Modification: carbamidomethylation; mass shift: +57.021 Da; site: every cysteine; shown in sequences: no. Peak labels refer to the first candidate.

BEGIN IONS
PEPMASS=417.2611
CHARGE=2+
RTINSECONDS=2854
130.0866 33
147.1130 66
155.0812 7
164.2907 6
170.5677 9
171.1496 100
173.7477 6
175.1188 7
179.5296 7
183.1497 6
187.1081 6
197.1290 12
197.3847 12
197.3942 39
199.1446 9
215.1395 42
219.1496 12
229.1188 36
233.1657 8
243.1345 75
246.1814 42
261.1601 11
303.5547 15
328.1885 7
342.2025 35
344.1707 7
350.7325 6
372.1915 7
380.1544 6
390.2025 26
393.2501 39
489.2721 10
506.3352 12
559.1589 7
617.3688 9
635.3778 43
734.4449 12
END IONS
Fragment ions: 147.1130 is y1 +K, 246.1814 is y2 +V, 393.2501 is y3 +F, 506.3352 is y4 +L, 635.3778 is y5 +E, 734.4449 is y6 +V, 199.1446 is b2 +VV, 328.1885 is b3 +E, 130.0866 is y1-NH3, 617.3688 is y5-H2O, 171.1496 is a2, 215.1395 is int(EL-CO), 229.1188 is int(VE), 233.1657 is int(LF-CO), 243.1345 is int(EL), 261.1601 is int(LF), 342.2025 is int(VEL), 372.1915 is int(ELF-H2O), 390.2025 is int(ELF), 489.2721 is int(VELF)
Match: VVELFVK [0.99]
Chemical formula: C41H68N8O10
Mass error: +2.2 ppm
Share of listed intensity explained: 79%
Protein match: Beta-mannosidase (MANBA, A0A9L0TSA5)
Protein positions: 278-284
Precursor neutral mass: 832.508 Da

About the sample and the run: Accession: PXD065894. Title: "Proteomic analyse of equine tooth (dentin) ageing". The sample was sourced from Equus caballus. Recorded for this sample: material: dentin. Proteins were cut into peptides with trypsin. Mass spectrometer: Q Exactive HF.